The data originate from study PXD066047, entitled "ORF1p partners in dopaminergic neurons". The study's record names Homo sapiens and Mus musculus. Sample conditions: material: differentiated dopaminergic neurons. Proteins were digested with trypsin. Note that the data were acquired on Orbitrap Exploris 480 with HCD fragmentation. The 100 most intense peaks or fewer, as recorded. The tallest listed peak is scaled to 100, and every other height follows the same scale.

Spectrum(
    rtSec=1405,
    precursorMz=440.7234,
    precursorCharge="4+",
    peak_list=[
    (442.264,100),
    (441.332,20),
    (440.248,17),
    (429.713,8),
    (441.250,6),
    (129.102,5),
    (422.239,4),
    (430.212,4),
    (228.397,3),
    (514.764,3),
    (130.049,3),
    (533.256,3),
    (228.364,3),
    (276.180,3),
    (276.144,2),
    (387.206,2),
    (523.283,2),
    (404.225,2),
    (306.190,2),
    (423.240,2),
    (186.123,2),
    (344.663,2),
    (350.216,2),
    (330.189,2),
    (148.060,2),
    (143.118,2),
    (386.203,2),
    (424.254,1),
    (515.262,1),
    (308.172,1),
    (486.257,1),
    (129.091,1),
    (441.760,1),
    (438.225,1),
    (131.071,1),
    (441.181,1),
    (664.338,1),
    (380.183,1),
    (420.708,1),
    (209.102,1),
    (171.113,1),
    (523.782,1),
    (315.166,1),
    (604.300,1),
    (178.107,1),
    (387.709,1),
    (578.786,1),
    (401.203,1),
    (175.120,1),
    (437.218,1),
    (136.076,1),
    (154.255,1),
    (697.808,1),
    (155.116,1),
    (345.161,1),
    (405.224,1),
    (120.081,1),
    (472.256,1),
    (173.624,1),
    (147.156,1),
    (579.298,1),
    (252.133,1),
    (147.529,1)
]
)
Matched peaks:
429.71: b8++
430.21: b8++ isotope
514.76: b10++
130.05: y1-H2O
533.26: y5
148.06: y1
143.12: a2
386.20: b11+++
515.26: b10++ isotope
308.17: b3
486.26: b9++
664.34: b6
420.71: b8-H2O++
171.11: b2
315.17: int. GKE
604.30: y6
578.79: b11++
401.20: b7++
437.22: b4
Possible peptides:
1) VAHEINHGIGQAGKEAE (confidence 99%)
Explained intensity: 16%
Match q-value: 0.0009
Protein: Suprabasin (SBSN, Q6UWP8)
Species: Homo sapiens
Neutral mass: 1758.864 Da
Order taken from the database: V1-A2, I5-N6, G13-A16